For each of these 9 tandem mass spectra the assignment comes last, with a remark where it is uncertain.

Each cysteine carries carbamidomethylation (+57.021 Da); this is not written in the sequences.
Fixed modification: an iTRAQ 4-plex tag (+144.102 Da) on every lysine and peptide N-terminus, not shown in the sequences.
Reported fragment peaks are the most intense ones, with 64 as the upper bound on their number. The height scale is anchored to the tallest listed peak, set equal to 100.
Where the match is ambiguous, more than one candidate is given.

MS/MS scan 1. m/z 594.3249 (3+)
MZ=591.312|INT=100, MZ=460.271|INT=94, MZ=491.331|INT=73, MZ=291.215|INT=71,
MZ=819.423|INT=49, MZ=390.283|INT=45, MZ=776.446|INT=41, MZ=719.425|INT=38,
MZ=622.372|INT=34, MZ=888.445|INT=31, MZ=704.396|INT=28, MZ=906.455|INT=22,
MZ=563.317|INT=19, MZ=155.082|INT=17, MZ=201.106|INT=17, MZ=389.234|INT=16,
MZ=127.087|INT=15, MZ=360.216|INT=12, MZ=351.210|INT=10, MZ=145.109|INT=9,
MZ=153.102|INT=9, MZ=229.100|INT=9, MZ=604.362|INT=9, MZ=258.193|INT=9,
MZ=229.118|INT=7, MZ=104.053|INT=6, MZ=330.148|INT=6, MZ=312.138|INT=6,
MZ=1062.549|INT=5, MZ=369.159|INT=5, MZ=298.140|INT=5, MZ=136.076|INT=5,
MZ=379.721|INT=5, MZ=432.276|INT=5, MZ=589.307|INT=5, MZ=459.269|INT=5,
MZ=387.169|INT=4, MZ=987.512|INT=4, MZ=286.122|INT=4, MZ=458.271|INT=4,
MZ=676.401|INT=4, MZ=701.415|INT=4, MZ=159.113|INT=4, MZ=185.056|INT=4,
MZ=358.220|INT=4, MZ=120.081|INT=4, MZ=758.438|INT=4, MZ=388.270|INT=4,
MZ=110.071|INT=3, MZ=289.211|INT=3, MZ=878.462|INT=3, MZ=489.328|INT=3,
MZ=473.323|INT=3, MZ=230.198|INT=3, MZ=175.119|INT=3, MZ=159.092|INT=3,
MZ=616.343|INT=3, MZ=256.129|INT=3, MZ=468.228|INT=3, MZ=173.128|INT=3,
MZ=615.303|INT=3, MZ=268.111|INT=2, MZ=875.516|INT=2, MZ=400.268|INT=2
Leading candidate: LMAMIDSVGPMTVK, 99%
Annotated peaks: {"104.053": "imm. M", "127.087": "GP-CO internal", "145.109": "intact tag", "155.082": "GP internal", "201.106": "PM-CO internal", "229.100": "PM internal", "229.118": "ID internal", "230.198": "a1+", "258.193": "b1+", "286.122": "GPM internal", "291.215": "y1+", "312.138": "PMT-H2O internal", "330.148": "PMT internal", "351.210": "y5-H2O++", "360.216": "y5++", "379.721": "y6-H2O++", "387.169": "GPMT internal", "389.234": "b2+", "390.283": "y2+", "432.276": "a3+", "460.271": "b3+", "473.323": "y3-H2O+", "491.331": "y3+", "563.317": "a4+", "591.312": "b4+", "604.362": "y4-H2O+", "622.372": "y4+", "676.401": "a5+", "701.415": "y5-H2O+", "704.396": "b5+", "719.425": "y5+", "758.438": "y6-H2O+", "776.446": "y6+", "819.423": "b6+", "875.516": "y7+", "878.462": "a7+", "888.445": "b7-H2O+", "906.455": "b7+", "987.512": "b8-H2O+", "1062.549": "b9+"}

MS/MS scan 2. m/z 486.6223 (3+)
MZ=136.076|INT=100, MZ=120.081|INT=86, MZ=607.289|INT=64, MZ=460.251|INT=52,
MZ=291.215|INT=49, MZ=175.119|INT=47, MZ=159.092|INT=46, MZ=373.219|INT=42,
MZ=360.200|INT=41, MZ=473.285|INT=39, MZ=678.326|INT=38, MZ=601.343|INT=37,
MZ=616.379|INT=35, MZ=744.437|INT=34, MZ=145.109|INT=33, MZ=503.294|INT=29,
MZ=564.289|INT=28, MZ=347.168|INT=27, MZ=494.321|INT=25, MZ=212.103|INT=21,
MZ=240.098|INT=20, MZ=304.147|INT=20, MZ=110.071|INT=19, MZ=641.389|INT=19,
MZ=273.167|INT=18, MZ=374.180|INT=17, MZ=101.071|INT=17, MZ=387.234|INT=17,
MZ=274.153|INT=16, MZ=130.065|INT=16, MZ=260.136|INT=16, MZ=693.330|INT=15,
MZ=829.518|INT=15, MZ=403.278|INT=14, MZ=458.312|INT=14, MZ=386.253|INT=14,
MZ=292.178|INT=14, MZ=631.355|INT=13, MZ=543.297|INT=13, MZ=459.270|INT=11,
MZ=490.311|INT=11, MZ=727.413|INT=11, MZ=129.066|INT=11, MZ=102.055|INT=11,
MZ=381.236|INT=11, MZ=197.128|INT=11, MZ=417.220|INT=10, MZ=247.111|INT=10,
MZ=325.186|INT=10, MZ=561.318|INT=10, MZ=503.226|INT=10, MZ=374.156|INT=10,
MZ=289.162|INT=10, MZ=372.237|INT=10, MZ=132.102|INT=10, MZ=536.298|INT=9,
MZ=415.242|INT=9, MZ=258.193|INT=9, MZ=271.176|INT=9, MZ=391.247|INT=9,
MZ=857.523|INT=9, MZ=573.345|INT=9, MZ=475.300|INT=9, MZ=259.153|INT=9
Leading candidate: GSALQLQLSQLR, 99%
Annotated peaks: {"101.071": "imm. Q", "145.109": "intact tag", "175.119": "y1+", "271.176": "y2-NH3+", "289.162": "b2+", "360.200": "b3+", "473.285": "b4+", "503.294": "y4+", "573.345": "a5+", "601.343": "b5+", "616.379": "y5+", "727.413": "y6-NH3+", "744.437": "y6+", "857.523": "y7+"}

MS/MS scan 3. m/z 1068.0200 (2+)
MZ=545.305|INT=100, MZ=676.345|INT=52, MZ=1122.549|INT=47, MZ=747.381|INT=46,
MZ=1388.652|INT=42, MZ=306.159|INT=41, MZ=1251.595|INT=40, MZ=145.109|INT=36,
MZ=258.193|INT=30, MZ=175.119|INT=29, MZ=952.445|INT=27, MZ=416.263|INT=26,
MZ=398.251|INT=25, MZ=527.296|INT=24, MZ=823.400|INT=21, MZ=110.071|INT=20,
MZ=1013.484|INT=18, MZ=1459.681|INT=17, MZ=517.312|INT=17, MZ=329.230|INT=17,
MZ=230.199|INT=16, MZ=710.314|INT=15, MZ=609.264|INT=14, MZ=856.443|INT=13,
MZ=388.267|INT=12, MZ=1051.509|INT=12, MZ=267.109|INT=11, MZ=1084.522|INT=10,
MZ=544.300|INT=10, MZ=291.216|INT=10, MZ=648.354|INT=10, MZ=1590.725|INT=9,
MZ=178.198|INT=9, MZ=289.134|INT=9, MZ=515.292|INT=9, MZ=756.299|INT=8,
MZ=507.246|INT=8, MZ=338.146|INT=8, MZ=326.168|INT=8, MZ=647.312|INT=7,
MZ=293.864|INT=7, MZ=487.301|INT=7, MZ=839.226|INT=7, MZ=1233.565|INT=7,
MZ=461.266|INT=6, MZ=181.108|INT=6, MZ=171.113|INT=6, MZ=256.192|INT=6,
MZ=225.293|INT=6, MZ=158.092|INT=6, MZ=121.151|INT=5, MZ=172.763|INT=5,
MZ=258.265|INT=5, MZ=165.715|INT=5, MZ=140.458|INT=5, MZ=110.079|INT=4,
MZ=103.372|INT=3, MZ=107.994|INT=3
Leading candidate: IASEMAHEAVELTSSEMR, 90%
Annotated peaks: {"110.071": "imm. H", "145.109": "intact tag", "158.092": "y1-NH3+", "171.113": "AV internal", "175.119": "y1+", "230.199": "a1+", "258.193": "b1+", "267.109": "HE internal", "289.134": "y2-NH3+", "306.159": "y2+", "329.230": "b2+", "338.146": "AHE internal", "388.267": "a3+", "398.251": "b3-H2O+", "416.263": "b3+", "517.312": "a4+", "527.296": "b4-H2O+", "545.305": "b4+", "609.264": "y5+", "648.354": "a5+", "676.345": "b5+", "710.314": "y6+", "747.381": "b6+", "823.400": "y7+", "952.445": "y8+", "1013.484": "b8+", "1051.509": "y9+", "1084.522": "b9+", "1122.549": "y10+", "1251.595": "y11+", "1388.652": "y12+", "1459.681": "y13+", "1590.725": "y14+"}

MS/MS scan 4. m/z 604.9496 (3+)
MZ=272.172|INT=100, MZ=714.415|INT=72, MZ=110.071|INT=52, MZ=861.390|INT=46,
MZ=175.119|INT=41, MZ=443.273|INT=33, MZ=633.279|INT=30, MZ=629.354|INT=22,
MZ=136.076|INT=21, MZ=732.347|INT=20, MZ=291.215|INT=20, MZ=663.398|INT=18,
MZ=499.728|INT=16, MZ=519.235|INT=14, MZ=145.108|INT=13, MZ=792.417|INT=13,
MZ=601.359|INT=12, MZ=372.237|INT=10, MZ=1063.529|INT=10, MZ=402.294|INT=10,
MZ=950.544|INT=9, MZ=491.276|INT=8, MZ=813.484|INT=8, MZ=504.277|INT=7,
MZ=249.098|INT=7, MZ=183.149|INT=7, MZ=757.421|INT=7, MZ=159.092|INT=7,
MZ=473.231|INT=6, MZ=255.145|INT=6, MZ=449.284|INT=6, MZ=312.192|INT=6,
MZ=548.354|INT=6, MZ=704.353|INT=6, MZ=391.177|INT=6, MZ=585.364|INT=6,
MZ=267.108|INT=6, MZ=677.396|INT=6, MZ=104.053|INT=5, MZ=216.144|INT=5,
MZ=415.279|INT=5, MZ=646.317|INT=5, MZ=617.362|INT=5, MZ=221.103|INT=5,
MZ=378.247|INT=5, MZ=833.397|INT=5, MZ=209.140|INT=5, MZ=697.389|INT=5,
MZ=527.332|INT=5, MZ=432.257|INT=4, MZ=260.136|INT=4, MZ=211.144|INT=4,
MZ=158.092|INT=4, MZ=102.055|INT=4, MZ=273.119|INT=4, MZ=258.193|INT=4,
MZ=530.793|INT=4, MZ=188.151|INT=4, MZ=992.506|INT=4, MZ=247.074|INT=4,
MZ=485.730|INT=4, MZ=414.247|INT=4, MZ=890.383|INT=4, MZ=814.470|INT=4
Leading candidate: VQAWYMDESTADPR, 99%
Annotated peaks: {"102.055": "imm. E", "104.053": "imm. M", "136.076": "imm. Y", "145.108": "intact tag", "158.092": "y1-NH3+", "159.092": "imm. W", "175.119": "y1+", "255.145": "y2-NH3+", "272.172": "y2+", "372.237": "b2+", "415.279": "a3+", "443.273": "b3+", "601.359": "a4+", "629.354": "b4+", "646.317": "y6+", "792.417": "b5+", "890.383": "y8+"}

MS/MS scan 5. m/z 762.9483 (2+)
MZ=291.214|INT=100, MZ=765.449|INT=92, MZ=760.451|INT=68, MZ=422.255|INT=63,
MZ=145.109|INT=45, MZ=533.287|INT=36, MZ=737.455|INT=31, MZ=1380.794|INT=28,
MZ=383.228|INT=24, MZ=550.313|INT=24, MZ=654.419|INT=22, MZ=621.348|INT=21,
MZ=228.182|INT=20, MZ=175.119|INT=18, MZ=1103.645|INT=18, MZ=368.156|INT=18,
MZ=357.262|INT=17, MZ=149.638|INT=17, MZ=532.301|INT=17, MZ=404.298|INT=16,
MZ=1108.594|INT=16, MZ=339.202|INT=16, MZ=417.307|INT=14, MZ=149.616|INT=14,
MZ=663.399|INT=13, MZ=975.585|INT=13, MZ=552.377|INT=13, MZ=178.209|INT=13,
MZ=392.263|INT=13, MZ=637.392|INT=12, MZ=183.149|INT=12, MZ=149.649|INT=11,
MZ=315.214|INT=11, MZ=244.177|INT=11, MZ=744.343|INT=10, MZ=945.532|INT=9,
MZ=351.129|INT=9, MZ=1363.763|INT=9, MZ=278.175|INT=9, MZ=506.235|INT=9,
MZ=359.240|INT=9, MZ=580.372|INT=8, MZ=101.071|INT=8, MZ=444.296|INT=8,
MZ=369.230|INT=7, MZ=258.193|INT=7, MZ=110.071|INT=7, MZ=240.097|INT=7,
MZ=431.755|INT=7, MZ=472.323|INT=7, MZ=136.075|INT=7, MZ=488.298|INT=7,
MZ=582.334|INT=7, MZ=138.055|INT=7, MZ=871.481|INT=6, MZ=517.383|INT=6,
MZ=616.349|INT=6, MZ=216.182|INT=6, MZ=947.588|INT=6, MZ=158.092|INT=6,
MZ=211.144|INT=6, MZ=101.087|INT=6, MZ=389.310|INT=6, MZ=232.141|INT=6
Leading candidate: KYGQPIQMK, 99%
Annotated peaks: {"101.071": "imm. Q", "136.075": "imm. Y", "145.109": "intact tag", "183.149": "PI-CO internal", "211.144": "PI internal", "291.214": "y1+", "339.202": "QPI internal", "383.228": "b4++", "389.310": "a1+", "417.307": "b1+", "422.255": "y2+", "431.755": "b5++", "488.298": "b6++", "532.301": "y3-H2O+", "533.287": "y3-NH3+", "550.313": "y3+", "552.377": "a2+", "580.372": "b2+", "637.392": "b3+", "663.399": "y4+", "737.455": "a4+", "760.451": "y5+", "765.449": "b4+", "871.481": "y6-NH3+", "945.532": "y7+", "947.588": "a6+", "975.585": "b6+", "1103.645": "b7+", "1108.594": "y8+"}

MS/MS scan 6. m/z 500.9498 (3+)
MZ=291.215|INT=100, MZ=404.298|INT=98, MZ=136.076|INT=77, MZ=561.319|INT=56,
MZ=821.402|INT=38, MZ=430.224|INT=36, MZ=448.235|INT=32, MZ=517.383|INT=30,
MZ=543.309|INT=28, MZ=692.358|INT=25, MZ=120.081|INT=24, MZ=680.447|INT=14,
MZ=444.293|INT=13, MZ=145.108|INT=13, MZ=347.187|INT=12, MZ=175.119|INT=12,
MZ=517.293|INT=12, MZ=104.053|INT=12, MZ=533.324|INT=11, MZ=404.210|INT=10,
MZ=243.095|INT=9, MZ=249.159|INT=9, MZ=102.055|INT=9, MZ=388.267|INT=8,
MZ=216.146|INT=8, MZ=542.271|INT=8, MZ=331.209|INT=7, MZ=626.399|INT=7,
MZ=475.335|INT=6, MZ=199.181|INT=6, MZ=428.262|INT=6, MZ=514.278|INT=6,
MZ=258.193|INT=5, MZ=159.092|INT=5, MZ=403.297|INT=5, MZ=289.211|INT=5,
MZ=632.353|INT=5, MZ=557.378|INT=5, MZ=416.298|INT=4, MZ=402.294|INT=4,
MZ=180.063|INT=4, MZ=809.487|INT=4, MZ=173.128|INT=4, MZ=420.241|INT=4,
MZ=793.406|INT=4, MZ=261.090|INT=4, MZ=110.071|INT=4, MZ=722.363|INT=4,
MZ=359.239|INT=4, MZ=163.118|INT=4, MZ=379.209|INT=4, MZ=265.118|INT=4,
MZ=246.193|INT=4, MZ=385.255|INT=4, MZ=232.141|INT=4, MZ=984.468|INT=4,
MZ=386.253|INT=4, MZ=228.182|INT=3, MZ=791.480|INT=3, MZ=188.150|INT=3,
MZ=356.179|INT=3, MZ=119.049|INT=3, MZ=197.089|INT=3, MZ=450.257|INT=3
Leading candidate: AMTLMEYLIK, 99%
Annotated peaks: {"102.055": "imm. E", "104.053": "imm. M", "136.076": "imm. Y", "145.108": "intact tag", "188.150": "a1+", "216.146": "b1+", "261.090": "ME internal", "291.215": "y1+", "347.187": "b2+", "404.298": "y2+", "420.241": "a3+", "430.224": "b3-H2O+", "448.235": "b3+", "517.383": "y3+", "533.324": "a4+", "543.309": "b4-H2O+", "561.319": "b4+", "680.447": "y4+", "692.358": "b5+", "791.480": "y5-H2O+", "793.406": "a6+", "809.487": "y5+", "821.402": "b6+", "984.468": "b7+"}

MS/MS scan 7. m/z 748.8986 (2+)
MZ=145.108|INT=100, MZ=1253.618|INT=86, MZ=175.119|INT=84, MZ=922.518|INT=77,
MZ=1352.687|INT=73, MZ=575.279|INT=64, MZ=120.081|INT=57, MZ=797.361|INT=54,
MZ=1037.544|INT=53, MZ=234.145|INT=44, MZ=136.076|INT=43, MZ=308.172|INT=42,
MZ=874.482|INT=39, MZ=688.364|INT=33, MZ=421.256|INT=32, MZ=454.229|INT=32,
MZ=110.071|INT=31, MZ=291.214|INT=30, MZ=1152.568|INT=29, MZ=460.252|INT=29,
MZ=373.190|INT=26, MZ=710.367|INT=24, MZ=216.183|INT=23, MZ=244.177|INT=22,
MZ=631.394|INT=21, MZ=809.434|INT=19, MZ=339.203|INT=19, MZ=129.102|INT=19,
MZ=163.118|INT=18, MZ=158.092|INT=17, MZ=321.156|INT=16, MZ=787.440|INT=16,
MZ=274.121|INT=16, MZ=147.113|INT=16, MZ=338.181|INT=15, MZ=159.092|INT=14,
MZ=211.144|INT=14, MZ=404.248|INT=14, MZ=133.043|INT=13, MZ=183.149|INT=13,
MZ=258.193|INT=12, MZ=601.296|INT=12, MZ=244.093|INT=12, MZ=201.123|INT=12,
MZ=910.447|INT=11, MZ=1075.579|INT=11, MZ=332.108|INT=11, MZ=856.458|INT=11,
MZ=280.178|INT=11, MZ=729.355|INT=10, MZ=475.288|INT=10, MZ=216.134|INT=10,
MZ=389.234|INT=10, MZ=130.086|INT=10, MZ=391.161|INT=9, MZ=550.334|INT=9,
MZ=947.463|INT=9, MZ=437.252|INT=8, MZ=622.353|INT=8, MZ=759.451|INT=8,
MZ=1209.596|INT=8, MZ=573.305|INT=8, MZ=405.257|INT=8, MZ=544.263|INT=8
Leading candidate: VTDDLVCLVYR, 99%
Annotated peaks: {"133.043": "imm. C(cam)", "136.076": "imm. Y", "145.108": "intact tag", "158.092": "y1-NH3+", "175.119": "y1+", "216.183": "a1+", "244.177": "b1+", "274.121": "CL internal", "321.156": "y2-NH3+", "332.108": "TDD internal", "338.181": "y2+", "373.190": "LVC internal", "437.252": "y3+", "460.252": "b3+", "550.334": "y4+", "575.279": "b4+", "688.364": "b5+", "710.367": "y5+", "809.434": "y6+", "922.518": "y7+", "947.463": "b7+", "1037.544": "y8+", "1152.568": "y9+", "1253.618": "y10+"}

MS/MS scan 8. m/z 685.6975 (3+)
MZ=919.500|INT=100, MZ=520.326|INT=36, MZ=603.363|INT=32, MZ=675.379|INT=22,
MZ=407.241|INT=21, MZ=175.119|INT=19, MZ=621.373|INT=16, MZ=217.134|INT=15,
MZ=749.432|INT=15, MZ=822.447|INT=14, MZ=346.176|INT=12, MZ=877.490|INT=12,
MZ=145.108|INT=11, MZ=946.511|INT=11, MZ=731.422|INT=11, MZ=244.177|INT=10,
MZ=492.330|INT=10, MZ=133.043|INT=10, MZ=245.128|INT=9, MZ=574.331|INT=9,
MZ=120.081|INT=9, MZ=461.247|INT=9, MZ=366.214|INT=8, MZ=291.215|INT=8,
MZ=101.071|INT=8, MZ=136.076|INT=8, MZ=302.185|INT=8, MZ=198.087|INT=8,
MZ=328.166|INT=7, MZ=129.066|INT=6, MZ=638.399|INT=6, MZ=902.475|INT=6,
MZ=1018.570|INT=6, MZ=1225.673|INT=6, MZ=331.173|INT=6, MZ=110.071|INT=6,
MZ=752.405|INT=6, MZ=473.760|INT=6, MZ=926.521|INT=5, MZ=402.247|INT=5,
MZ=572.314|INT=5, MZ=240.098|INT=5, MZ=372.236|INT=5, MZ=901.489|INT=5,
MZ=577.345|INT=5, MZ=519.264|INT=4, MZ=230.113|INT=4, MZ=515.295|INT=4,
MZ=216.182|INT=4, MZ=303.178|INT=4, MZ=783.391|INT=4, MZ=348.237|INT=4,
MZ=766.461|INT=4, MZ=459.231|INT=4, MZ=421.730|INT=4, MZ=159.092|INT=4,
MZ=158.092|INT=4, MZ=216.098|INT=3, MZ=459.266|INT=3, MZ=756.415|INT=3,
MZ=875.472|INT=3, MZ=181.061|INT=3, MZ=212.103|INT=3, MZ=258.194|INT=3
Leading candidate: VYLTQQCVPFTISQAR, 99%
Annotated peaks: {"101.071": "imm. Q", "120.081": "imm. F", "133.043": "imm. C(cam)", "136.076": "imm. Y", "145.108": "intact tag", "158.092": "y1-NH3+", "175.119": "y1+", "198.087": "SQ-H2O internal", "212.103": "TQ-H2O internal", "216.098": "SQ internal", "216.182": "a1+", "217.134": "PF-CO internal", "230.113": "TQ internal", "244.177": "b1+", "245.128": "PF internal", "328.166": "PFT-H2O internal", "346.176": "PFT internal", "407.241": "b2+", "461.247": "y4+", "492.330": "a3+", "520.326": "b3+", "574.331": "y5+", "603.363": "b4-H2O+", "621.373": "b4+", "675.379": "y6+", "731.422": "b5-H2O+", "749.432": "b5+", "822.447": "y7+", "877.490": "b6+", "901.489": "y8-H2O+", "902.475": "y8-NH3+", "919.500": "y8+", "1018.570": "y9+"}

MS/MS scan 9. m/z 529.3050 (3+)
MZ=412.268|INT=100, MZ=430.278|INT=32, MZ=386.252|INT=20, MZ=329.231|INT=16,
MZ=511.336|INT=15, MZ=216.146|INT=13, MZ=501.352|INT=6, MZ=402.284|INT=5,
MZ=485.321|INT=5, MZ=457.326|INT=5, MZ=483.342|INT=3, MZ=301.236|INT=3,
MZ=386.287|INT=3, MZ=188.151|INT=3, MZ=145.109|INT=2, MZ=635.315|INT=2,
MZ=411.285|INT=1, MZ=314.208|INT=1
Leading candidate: LLPELLQPYAER, 60%
Annotated peaks: {"145.109": "intact tag", "635.315": "y5+"}

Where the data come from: The specimen is from Mus musculus. Conditions of this sample: material: sperm; itraq mix: Cmtm4 knockout and wild type. Cleavage enzyme: trypsin. Note that the instrument was Q Exactive.